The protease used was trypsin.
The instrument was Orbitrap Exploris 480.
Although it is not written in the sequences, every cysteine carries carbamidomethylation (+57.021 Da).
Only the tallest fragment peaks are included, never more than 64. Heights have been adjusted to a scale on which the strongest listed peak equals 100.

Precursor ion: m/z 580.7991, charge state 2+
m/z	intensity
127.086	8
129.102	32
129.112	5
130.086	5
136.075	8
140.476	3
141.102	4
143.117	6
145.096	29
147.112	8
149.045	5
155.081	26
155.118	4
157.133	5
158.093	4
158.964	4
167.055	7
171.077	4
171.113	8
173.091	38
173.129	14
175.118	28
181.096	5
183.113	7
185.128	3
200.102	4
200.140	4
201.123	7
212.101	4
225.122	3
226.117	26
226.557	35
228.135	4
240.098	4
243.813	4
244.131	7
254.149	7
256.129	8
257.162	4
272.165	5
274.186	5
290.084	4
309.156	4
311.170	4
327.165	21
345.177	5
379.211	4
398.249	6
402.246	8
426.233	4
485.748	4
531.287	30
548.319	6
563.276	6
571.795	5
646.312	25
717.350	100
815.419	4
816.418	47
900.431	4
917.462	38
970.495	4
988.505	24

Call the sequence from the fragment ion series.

The neutral mass is 1159.584 Da for the 2+ precursor at m/z 580.7991.

Reading the y ions from the C-terminus, with water plus a proton (19.018) as the start:
y1 175.118: +156.100 = R
y2 274.186: +99.068 = V
y3 402.246: +128.060 = Q
y4 531.287: +129.041 = E
y5 646.312: +115.025 = D
y6 717.350: +71.038 = A
y7 816.418: +99.068 = V
y8 917.462: +101.044 = T
y9 988.505: +71.043 = A
End of the y ladder to MH+: 172.09 = a gap consistent with A + T

Reading the b ions from the N-terminus, with a proton (1.007) as the start:
b2 173.091: +172.084 = a gap consistent with A + T
b3 244.131: +71.040 = A
b4 345.177: +101.046 = T

Combined: [172.084 Da]ATVADEQVR. These steps give only the mass of each gap.

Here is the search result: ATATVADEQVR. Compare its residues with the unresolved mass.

- AT: calculated 172.085, observed 172.084
The peptide's calculated mass is 1159.583 Da.

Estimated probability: 0.99
Peaks accounted for:
ion	m/z
imm(R)	129.112
internal VA-CO	143.117
a2	145.096
b2-H2O	155.081
y1-NH3	158.093
internal VA	171.113
b2	173.091
internal TV-CO	173.129
y1	175.118
internal TV-H2O	183.113
internal QV-CO	200.140
internal TV	201.123
b3-H2O	226.117
internal QV	228.135
b3	244.131
y2-NH3	257.162
y2	274.186
b4-H2O	327.165
b4	345.177
y3	402.246
b5-H2O	426.233
y9-H2O++	485.748
y4	531.287
prec-H2O++	571.795
y5	646.312
y6	717.350
y7	816.418
y8-NH3	900.431
y8	917.462
y9-H2O	970.495
y9	988.505